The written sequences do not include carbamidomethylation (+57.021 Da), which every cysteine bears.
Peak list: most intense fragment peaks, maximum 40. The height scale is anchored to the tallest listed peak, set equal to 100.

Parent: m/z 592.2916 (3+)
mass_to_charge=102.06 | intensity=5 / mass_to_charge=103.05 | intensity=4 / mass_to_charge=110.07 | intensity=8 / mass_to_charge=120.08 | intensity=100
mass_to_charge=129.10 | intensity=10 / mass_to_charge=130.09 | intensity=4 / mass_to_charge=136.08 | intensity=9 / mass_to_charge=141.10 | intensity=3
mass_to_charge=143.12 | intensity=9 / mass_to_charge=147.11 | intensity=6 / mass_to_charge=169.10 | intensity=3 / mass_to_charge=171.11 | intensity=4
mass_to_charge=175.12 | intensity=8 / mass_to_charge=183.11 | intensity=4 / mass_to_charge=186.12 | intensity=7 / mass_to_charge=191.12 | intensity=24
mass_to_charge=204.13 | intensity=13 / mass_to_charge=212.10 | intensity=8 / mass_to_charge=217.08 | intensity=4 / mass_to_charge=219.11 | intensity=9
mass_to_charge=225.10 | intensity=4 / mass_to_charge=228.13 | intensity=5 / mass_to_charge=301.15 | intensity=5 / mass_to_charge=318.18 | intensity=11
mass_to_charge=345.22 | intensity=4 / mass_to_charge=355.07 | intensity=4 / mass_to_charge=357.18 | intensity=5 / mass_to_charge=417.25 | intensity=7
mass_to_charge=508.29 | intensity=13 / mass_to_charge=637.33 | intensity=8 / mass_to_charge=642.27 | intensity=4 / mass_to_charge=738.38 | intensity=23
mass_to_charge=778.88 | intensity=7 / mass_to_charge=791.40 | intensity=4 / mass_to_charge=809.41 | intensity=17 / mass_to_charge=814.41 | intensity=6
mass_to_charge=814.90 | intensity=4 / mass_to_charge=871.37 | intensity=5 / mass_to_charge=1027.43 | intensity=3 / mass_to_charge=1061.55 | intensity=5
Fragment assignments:
102.06 → imm(E)
110.07 → imm(H)
120.08 → imm(F)
129.10 → y1-H2O
130.09 → y1-NH3
147.11 → y1
186.12 → y2-H2O
191.12 → a2
204.13 → y2
217.08 → int(SE)
219.11 → b2
225.10 → int(SH)
301.15 → y3-NH3
318.18 → y3
417.25 → y4
778.88 → y15^2
814.41 → y16^2
1061.55 → y10
ID: FAGDVSHSEDSLIVNGK
Est. probability: 90%
PTMs: none
Calculated monoisotopic mass: 1773.8533 Da
Precursor mass error: -0.2 ppm
Bond coverage: 7 of 16
Protein's organism: Chlorella vulgaris
Observed mass: 1773.853 Da
Order not shown by the fragments: G3-H7, S8-I13

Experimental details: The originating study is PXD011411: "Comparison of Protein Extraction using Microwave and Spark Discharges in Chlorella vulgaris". Derived from Chlorella vulgaris. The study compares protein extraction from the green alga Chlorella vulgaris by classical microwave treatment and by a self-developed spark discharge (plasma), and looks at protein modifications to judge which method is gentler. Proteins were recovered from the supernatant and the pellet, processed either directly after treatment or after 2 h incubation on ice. Pellets bead-homogenised in TRIS/NaCl/TCEP buffer with CHAPS rinse; acetone precipitation, TCEP reduction, iodoacetamide alkylation, trypsin digestion, C18 stage-tip desalting; nano-LC reversed-phase C18 245 min gradient on Q Exactive, DDA Top10 HCD, label-free. The sample: material: whole cells; treatment: spark discharge; extract: pellet; time: directly processed. The digest was prepared with trypsin. Acquired on Q Exactive with HCD.